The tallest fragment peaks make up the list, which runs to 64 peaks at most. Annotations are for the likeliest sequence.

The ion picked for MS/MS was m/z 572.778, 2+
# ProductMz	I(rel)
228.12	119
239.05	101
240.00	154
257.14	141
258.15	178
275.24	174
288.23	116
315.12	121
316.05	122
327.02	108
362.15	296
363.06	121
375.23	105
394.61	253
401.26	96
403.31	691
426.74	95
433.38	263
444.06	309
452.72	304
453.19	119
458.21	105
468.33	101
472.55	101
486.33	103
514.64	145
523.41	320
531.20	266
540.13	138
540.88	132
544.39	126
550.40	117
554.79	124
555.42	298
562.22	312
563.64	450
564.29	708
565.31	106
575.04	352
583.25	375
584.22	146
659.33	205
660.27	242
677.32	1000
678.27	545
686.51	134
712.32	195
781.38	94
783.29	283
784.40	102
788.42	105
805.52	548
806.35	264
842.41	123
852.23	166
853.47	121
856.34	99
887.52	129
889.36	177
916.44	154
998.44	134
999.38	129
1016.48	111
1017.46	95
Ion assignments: 677.32 y6; 403.31 y7²⁺; 805.52 y7; 678.27 y6 isotope; 563.64 p-H2O²⁺; 583.25 b5; 562.22 y5; 452.72 y8²⁺; 362.15 y3; 783.29 b7; 806.35 y7 isotope; 433.38 y4; 660.27 y6-NH3; 659.33 y6-H2O; 712.32 b6; 258.15 y2-NH3; 275.24 y2; 584.22 b5 isotope; 257.14 y2-H2O; 998.44 b9; 1016.48 y9-NH3; 788.42 y7-NH3; 784.40 b7 isotope; 468.33 b4
Best candidate: (-17.03)-QEVKDEASQK 99%
Modified residues: cyclisation to pyroglutamate on the N-terminus; Calculated monoisotopic mass: 1143.5408 Da; Explained intensity: 52%; Bonds covered: 8 of 9; Residues the ladder does not order: Q1-E2

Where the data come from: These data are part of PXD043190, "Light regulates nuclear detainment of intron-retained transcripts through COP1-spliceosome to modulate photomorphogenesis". The analysed material came from Arabidopsis thaliana. Proteins were proteolysed with trypsin. Spectra were acquired by HCD fragmentation; the instrument was Orbitrap Fusion. Fragments were measured at unit resolution, so match them within 0.5 m/z.